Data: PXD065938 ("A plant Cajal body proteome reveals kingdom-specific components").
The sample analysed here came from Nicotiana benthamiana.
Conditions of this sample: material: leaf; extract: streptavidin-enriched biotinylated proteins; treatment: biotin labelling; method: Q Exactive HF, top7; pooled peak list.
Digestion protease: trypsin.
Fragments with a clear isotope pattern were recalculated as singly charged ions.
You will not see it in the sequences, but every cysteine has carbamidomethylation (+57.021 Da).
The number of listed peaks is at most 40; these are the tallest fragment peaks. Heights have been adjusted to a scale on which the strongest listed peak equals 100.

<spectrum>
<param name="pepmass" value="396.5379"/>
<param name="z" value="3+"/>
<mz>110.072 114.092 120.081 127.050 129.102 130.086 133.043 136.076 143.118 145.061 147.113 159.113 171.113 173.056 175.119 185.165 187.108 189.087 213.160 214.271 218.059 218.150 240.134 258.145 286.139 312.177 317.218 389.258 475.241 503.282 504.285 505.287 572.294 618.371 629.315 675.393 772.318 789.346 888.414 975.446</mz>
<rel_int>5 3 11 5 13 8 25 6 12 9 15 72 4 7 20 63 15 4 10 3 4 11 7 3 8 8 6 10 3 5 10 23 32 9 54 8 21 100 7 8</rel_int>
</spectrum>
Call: LVSVCGPYHR
Match probability: 99%
Theoretical neutral mass: 1186.5917 Da | Share of listed intensity explained: 70% | Bond coverage: 8 of 9 | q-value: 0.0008 | Neutral mass: 1186.592 Da | Residues the ladder does not order: L1-V2
Peak labels:
m/z 110.072: imm H
m/z 133.043: imm C(cam)
m/z 136.076: imm Y
m/z 159.113: int(VS-CO)
m/z 175.119: y1
m/z 185.165: a2
m/z 187.108: int(VS)
m/z 213.160: b2
m/z 218.059: int(CG)
m/z 312.177: y2
m/z 475.241: y3
m/z 572.294: y4
m/z 629.315: y5
m/z 772.318: y6-NH3
m/z 789.346: y6
m/z 888.414: y7
m/z 975.446: y8